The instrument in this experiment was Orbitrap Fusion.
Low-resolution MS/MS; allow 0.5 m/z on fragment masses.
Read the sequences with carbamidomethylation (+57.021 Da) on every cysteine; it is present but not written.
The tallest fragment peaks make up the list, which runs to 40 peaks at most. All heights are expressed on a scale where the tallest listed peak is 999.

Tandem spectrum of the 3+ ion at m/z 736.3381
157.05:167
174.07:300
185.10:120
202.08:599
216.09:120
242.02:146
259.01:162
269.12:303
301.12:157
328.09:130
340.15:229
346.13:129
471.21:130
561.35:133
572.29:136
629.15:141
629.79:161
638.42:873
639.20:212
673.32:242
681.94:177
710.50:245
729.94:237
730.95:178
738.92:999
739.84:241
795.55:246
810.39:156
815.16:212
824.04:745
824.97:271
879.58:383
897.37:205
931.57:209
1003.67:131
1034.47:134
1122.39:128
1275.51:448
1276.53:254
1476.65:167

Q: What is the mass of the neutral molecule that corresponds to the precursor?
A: Subtract 1.00728 from the m/z and multiply the result by 3: 2205.992 Da.

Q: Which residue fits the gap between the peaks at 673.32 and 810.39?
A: Subtraction gives 137.07, which matches the residue mass of histidine (H) (137.06).

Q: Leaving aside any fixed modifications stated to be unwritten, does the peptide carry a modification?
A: Yes. To report: a heavy SILAC label on K23.

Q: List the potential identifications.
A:
1) NSGSSQGLGGSPGSHSHTTMANK(+8.01), probability 99%

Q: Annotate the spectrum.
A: y2 269.12, y3 340.15, y4 471.21, y5 572.29, y6 673.32, y7 810.39, y8 897.37, y9 1034.47, y12 1275.51, y12++ 638.42, y13++ 681.94, y14++ 710.50, y15 1476.65, y15++ 738.92, y16++ 795.55, y17++ 824.04, y19++ 931.57, y21++ 1003.67, b2 202.08, b3 259.01, b4 346.13, b2-NH3 185.10, b3-NH3 242.02, b4-H2O 328.09, a2 174.07, y10++ or b6 561.35, y12-NH3++ or y12-H2O++ 629.79, y12 isotope 1276.53

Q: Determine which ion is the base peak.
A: The ion y15++ gives the peak at m/z 738.92; it corresponds to the last 15 residues (GGSPGSHSHTTMANK), charge 2+.